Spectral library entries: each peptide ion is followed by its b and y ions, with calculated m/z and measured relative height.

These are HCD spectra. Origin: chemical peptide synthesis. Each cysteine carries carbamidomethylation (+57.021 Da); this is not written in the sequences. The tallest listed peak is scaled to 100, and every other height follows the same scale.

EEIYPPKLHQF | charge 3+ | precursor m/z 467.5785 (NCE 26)
(166.086,23) y1+
(259.092,2) b2+
(294.145,2) y2+
(433.748,100) y7++
(515.279,24) y8++
(544.288,1) y4+
(571.821,6) y9++
(618.325,2) b10++
(636.343,2) y10++
(672.383,3) y5+
(769.436,13) y6+
(866.488,8) y7+

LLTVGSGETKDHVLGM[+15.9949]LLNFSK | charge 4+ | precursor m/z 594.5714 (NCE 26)
(147.113,2) y1+
(227.175,21) b2+
(234.145,1) y2+
(328.223,3) b3+
(381.213,1) y3+
(434.733,1) y7++
(446.574,1) b13+++
(463.244,1) y8++
(495.256,4) y4+
(519.786,2) y9++
(540.292,3) y14+++
(602.314,1) y16+++
(608.340,3) y5+
(619.822,1) b12++
(631.324,2) y17+++
(637.850,1) y11++
(650.331,27) y18+++
(669.357,1) b13++
(683.354,18) y19+++
(695.363,1) y12++
(717.037,100) y20+++
(721.424,2) y6+
(754.409,1) b15++
(754.731,17) y21+++
(759.411,1) y13++
(809.935,3) y14++
(827.927,2) b16++
(868.460,1) y7+
(874.456,1) y15++
(884.469,1) b17++
(902.967,3) y16++
(925.481,7) y8+
(946.483,2) y17++
(974.993,35) y18++
(1024.528,4) y19++
(1038.565,6) y9+
(1075.052,1) y20++
(1137.634,1) y10+

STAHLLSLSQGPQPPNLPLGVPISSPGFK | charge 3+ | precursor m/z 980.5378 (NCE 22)
(351.203,1) y3+
(397.183,1) b4+
(416.732,3) y8++
(448.255,4) y4+
(510.267,2) b5+
(535.287,2) y5+
(548.293,1) b11++
(596.820,1) b12++
(599.845,13) y12++
(622.320,2) y6+
(623.351,5) b6+
(656.387,2) y13++
(660.849,8) b13++
(709.375,5) b14++
(710.383,3) b7+
(757.902,1) b15++
(761.935,1) y15++
(810.461,100) y16++
(814.923,5) b16++
(823.467,5) b8+
(832.456,31) y8+
(871.465,44) b17++
(910.499,3) b9+
(923.017,5) y18++
(931.525,3) y9+
(951.528,8) y19++
(976.534,4) b19++
(988.546,7) y10+
(1005.044,3) b20++
(1015.557,3) y20++
(1038.558,5) b10+
(1054.579,13) b21++
(1059.073,3) y21++
(1095.579,5) b11+
(1101.630,1) y11+
(1159.131,1) y23++
(1198.683,31) y12+
(1246.679,1) b25++
(1311.767,2) y13+
(1320.691,34) b13+
(1522.863,5) y15+
(1619.916,5) y16+
(1628.839,1) b16+
(1741.923,3) b17+

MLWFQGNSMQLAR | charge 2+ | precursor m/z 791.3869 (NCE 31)
(175.119,18) y1+
(245.132,29) b2+
(246.156,9) y2+
(359.240,9) y3+
(431.211,29) b3+
(487.299,8) y4+
(578.280,6) b4+
(618.339,11) y5+
(705.371,12) y6+
(706.338,4) b5+
(819.414,13) y7+
(876.436,100) y8+
(1004.494,87) y9+
(1151.563,85) y10+
(1337.642,28) y11+

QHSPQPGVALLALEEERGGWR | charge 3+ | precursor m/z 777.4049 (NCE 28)
(175.119,5) y1+
(266.125,20) b2+
(353.157,12) b3+
(380.696,4) y6++
(450.210,3) b4+
(601.799,2) y10++
(658.341,2) y11++
(750.402,7) y13++
(760.385,6) y6+
(828.447,4) y15++
(876.973,59) y16++
(941.003,4) y17++
(989.529,100) y18++
(1033.045,63) y19++
(1078.548,2) b20++

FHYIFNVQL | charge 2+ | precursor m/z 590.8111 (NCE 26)
(132.102,10) y1+
(260.160,27) y2+
(285.135,11) b2+
(354.679,2) b5++
(359.229,3) y3+
(411.700,19) b6++
(448.198,18) b3+
(461.235,19) b7++
(473.272,1) y4+
(525.264,2) b8++
(561.282,24) b4+
(708.350,20) b5+
(822.393,100) b6+
(921.462,73) b7+
(1049.520,13) b8+

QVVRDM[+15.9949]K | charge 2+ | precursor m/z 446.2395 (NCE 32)
(147.113,95) y1+
(228.134,17) b2+
(294.148,93) y2+
(373.187,52) b6++
(565.276,13) y4+
(598.331,85) b5+
(664.345,100) y5+
(763.413,15) y6+

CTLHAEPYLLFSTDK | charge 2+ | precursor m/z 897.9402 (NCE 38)
(147.113,75) y1+
(262.086,54) b2+
(262.140,81) y2+
(363.187,50) y3+
(375.170,16) b3+
(405.184,20) b7++
(450.219,77) y4+
(512.229,58) b4+
(583.266,54) b5+
(597.288,66) y5+
(710.372,36) y6+
(710.859,7) y12++
(712.308,100) b6+
(809.361,4) b7+
(823.456,19) y7+
(972.424,49) b8+
(1083.572,45) y9+
(1085.508,46) b9+
(1198.593,15) b10+
(1212.615,11) y10+
(1283.652,18) y11+

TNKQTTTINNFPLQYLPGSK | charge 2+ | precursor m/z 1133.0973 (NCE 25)
(216.098,2) b2+
(234.145,1) y2+
(291.166,2) y3+
(344.193,6) b3+
(388.219,100) y4+
(472.251,11) b4+
(501.303,16) y5+
(573.299,9) b5+
(664.366,9) y6+
(674.347,7) b6+
(775.394,7) b7+
(792.425,5) y7+
(882.949,2) b15++
(888.479,20) b8+
(905.509,1) y8+
(1002.562,34) y9+
(1025.552,13) y18++
(1060.045,2) b19++
(1116.564,12) b10+
(1149.630,12) y10+
(1263.633,17) b11+
(1377.716,25) y12+
(1473.770,4) b13+
(1490.800,8) y13+
(1591.848,7) y14+
(1601.828,4) b14+
(1692.896,5) y15+
(1764.891,5) b15+
(1793.943,4) y16+
(1877.976,19) b16+
(1922.002,5) y17+